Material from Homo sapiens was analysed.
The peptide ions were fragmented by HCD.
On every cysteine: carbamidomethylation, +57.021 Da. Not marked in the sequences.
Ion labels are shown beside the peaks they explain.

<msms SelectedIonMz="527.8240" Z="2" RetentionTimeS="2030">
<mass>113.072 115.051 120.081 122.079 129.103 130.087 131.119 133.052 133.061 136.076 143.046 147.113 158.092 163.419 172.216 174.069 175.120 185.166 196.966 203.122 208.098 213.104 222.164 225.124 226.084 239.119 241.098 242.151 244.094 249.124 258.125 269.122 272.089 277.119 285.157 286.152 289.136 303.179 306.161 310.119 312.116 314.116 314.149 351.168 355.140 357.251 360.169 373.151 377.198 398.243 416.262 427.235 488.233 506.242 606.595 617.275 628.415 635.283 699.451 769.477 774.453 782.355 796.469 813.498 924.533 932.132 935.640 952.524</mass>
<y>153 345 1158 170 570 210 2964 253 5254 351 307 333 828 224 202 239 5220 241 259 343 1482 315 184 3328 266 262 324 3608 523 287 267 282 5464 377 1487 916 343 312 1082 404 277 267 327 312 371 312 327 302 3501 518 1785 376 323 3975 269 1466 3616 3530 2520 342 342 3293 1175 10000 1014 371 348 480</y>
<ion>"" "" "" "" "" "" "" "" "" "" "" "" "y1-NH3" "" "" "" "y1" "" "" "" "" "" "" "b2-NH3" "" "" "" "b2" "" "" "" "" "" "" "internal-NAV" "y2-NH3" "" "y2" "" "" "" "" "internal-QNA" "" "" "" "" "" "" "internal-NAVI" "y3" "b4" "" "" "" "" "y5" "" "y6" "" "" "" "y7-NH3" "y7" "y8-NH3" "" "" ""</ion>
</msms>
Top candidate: LQNAVIIQR
Assignment confidence: 99%
Mods: none
Chemical formula: C46H83N15O13
Calculated monoisotopic mass: 1053.6295 Da
Organism: Homo sapiens
Precursor neutral mass: 1053.633 Da
Residues the ladder does not order: L1-Q2, V5-I6